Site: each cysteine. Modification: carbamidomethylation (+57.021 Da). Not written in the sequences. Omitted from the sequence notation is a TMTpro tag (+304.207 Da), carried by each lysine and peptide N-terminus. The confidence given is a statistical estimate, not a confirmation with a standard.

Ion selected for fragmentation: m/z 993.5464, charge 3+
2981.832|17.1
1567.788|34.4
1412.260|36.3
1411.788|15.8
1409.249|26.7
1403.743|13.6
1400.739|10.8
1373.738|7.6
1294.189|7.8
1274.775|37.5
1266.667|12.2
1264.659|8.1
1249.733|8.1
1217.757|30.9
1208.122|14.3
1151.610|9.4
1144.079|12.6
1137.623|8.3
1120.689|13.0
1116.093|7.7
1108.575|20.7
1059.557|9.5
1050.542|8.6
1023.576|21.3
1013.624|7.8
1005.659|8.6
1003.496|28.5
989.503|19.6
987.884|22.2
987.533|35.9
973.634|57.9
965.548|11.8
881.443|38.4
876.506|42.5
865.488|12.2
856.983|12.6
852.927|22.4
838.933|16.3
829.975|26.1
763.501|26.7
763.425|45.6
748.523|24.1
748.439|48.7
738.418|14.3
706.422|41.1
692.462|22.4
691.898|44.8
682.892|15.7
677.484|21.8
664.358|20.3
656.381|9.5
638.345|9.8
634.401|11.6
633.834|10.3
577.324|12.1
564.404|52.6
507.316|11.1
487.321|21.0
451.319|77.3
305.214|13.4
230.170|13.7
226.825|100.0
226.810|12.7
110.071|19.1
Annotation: y1 (451.319) | y2 (564.404) | y3 (692.462) | y4 (763.501) | y6 (973.634) | y6++ (487.321) | y7 (1120.689) | y8 (1217.757) | y9 (1274.775) | y10++ (706.422) | y13++ (856.983) | y21++ (1294.189) | b3 (577.324) | b4 (664.358) | b5 (763.425) | b6 (876.506) | b7 (1023.576) | b8 (1137.623) | b9 (1266.667) | b12 (1567.788) | b13++ (852.927) | b14++ (881.443) | b16++ (1003.496) | b18++ (1108.575) | b19++ (1144.079) | b20++ (1208.122) | b21++ (1264.659) | precursor-H2O+++ (987.533) | immonium H (110.071) | intact tag (305.214)
Peptide: SGQSVIFNESVDHGPFPLAQLK (99%)
Modified residues: only the fixed ones
Molecular formula: C123[13C]14H214N30[15N]4O39
Calculated monoisotopic mass: 2977.6159 Da
Precursor error: +0.5 ppm
Explained intensity: 56%
Bonds covered: 17 of 21
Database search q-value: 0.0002
Precursor neutral mass: 2977.617 Da
Order not fixed by the main ion series: G2-Q3, S10-D12, P17-L18

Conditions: Digestion: trypsin. Spectra were acquired on Orbitrap Fusion Lumos.